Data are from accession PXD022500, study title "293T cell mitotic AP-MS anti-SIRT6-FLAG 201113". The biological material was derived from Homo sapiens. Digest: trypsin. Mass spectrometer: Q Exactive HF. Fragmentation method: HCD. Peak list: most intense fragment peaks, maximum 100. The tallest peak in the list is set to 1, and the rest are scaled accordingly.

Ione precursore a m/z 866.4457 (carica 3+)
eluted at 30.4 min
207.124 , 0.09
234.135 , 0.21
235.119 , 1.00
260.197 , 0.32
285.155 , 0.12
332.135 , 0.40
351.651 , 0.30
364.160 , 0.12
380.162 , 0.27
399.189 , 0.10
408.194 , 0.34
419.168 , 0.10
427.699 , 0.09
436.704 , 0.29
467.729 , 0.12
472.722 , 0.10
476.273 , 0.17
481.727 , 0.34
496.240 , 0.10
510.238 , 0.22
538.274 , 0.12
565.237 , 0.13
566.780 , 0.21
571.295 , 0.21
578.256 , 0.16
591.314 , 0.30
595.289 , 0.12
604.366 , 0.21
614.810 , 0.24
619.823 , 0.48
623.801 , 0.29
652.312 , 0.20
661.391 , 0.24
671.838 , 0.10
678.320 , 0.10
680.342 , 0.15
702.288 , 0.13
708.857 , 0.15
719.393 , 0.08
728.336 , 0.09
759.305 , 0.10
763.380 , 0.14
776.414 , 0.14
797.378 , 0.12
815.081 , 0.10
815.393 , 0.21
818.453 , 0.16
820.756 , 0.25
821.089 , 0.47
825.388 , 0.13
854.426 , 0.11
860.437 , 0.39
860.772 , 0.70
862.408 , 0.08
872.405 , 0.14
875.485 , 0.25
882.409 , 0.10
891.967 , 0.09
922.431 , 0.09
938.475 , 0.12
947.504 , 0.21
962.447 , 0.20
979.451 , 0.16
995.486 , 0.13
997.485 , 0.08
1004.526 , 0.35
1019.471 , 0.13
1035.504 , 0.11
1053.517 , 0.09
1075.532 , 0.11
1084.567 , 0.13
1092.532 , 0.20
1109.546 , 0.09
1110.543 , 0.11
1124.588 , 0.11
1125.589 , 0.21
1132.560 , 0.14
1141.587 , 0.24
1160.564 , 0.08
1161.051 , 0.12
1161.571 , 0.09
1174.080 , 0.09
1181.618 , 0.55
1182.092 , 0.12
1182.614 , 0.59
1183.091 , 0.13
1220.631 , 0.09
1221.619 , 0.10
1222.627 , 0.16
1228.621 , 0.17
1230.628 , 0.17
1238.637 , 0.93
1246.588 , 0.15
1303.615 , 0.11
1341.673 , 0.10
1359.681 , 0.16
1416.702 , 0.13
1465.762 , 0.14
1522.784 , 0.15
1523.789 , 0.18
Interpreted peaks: [(260.197, "y2"), (476.273, "y4"), (604.366, "y5"), (776.414, "y6"), (875.485, "y7"), (1004.526, "y8"), (1141.587, "y9"), (571.295, "y9++"), (1238.637, "y10"), (619.823, "y10++"), (1465.762, "y12"), (1522.784, "y13"), (891.967, "y15++"), (1124.588, "y19++"), (1230.628, "y21++"), (820.756, "y21+++"), (235.119, "b2"), (351.651, "b6++"), (408.194, "b7++"), (962.447, "b8"), (481.727, "b8++"), (1075.532, "b9"), (538.274, "b9++"), (1132.560, "b10"), (566.780, "b10++"), (1246.588, "b11"), (623.801, "b11++"), (1359.681, "b12"), (680.342, "b12++"), (997.485, "b17++"), (1220.631, "y10-H2O"), (1221.619, "y10-NH3"), (332.135, "b3-H2O"), (419.168, "b4-H2O"), (399.189, "b7-H2O++"), (472.722, "b8-H2O++"), (1341.673, "b12-H2O"), (1160.564, "b20-H2O++"), (1161.051, "b20-NH3++"), (207.124, "a2"), (860.437, "precursor-H2O+++"), (860.772, "precursor-NH3+++"), (285.155, "int(IGN)"), (364.160, "int(PHE)"), (565.237, "int(PDSHQ)"), (678.320, "int(PDSHQL)"), (821.089, "y21+++ 13C"), (1523.789, "y13 13C")]
Assignment: HPDSHQLFIGNLPHEVD(+57.02)KSELK
Probability: 30%
Other candidates: HPDSHQLFIGNLPH(+57.02)EVDKSELK (20%); HPDSHQLFIGNLPHEVDK(+57.02)SELK (15%); HPDSHQLFIGNLPHE(+57.02)VDKSELK (5%)
The peaks do not settle the modification site.